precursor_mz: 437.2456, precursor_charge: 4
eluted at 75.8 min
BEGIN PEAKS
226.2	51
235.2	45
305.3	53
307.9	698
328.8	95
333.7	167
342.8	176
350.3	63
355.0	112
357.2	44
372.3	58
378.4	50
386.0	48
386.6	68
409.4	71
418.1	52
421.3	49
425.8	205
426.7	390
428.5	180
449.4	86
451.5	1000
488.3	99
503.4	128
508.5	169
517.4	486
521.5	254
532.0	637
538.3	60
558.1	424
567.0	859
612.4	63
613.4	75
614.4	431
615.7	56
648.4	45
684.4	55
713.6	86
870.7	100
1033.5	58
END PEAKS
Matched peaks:
| m/z | ion |
|---|---|
| 226.2 | y1++ |
| 307.9 | y2++ |
| 342.8 | b3++ |
| 386.6 | b4++ |
| 451.5 | y1 |
| 488.3 | y5++ |
| 503.4 | b2-H2O |
| 508.5 | b6-H2O++ |
| 517.4 | b6++ |
| 521.5 | b2 |
| 532.0 | y6++ |
| 558.1 | b7-H2O++ |
| 567.0 | b7++ |
| 613.4 | y7++ |
| 614.4 | y2 |
| 684.4 | b3 |
| 713.6 | y3 |
| 870.7 | b5 |
| 1033.5 | b6 |
Likeliest peptide: [TMTpro]-ESYSVYVYK[TMTpro] (high, 99%)
Molecular formula: C70[13C]14H126N12[15N]4O23; Calculated mass: 1744.9533 Da; Precursor error: +0.0 ppm; Bonds covered: 7 of 8; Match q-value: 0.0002; Residues the ladder does not order: E1-S2

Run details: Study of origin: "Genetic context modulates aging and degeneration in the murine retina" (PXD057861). Sample source (organism): Mus musculus. Experimental condition: material: retina; mixed conditions: nine mouse strains at 4, 12 and 18 months, both sexes, plus pooled carrier channel. Proteins were cut into peptides with trypsin. The instrument was Orbitrap Eclipse, and the fragmentation method was CID. The fragment scans are low resolution (about ±0.5 m/z).